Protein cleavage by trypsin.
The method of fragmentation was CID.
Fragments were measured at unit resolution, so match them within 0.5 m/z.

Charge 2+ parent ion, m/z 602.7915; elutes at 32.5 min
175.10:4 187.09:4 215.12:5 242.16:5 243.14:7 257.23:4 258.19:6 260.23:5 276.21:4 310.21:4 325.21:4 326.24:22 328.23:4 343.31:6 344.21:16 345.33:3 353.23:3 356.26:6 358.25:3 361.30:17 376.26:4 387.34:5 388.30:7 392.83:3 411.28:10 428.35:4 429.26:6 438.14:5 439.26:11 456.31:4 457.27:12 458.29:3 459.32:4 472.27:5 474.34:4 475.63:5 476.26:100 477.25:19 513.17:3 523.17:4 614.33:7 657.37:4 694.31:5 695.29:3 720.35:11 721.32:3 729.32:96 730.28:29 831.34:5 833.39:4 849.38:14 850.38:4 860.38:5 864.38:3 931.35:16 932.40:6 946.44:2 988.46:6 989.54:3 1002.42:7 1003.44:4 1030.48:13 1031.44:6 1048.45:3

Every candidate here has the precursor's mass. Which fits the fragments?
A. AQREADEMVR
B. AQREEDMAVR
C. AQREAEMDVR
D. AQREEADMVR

Option B.

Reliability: 99%
Labelled peaks:
m/z 175.10: y1+
m/z 257.23: y2-NH3+
m/z 356.26: b3+
m/z 457.27: a4+
m/z 459.32: y4-NH3+
m/z 476.26: y4+
m/z 477.25: y4+ isotope
m/z 614.33: b5+
m/z 720.35: y6+
m/z 721.32: y6+ isotope
m/z 729.32: b6+
m/z 730.28: b6+ isotope
m/z 831.34: y7-H2O+
m/z 849.38: y7+
m/z 850.38: y7+ isotope
m/z 860.38: b7+
m/z 931.35: b8+
m/z 932.40: b8+ isotope
m/z 988.46: y8-NH3+
m/z 989.54: y8-NH3+ isotope
m/z 1030.48: b9+
m/z 1031.44: b9+ isotope